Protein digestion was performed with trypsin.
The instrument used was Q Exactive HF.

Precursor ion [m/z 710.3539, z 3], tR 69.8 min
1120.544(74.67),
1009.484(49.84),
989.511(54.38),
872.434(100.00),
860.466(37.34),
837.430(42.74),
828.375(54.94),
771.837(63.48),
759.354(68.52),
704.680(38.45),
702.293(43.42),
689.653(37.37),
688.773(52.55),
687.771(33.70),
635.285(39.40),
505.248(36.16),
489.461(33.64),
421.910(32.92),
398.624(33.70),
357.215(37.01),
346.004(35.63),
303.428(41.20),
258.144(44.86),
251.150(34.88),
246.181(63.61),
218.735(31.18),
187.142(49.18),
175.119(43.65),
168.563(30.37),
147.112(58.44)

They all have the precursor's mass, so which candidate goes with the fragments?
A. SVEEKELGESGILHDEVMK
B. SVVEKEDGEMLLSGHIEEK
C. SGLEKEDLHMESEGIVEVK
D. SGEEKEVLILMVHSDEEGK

The answer is C. b and y ions matched: 2 for A, 1 for B, 13 for C and 3 for D.

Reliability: near certain
What each peak is:
147.11: y1
246.18: y2
860.47: y8
989.51: y9
1120.54: y10
258.14: b3
759.35: b7
872.43: b8
1009.48: b9
505.25: b9++
635.29: b11++
771.84: b14++
828.38: b15++
357.22: y3-H2O
704.68: precursor-NH3+++
251.15: internal-LH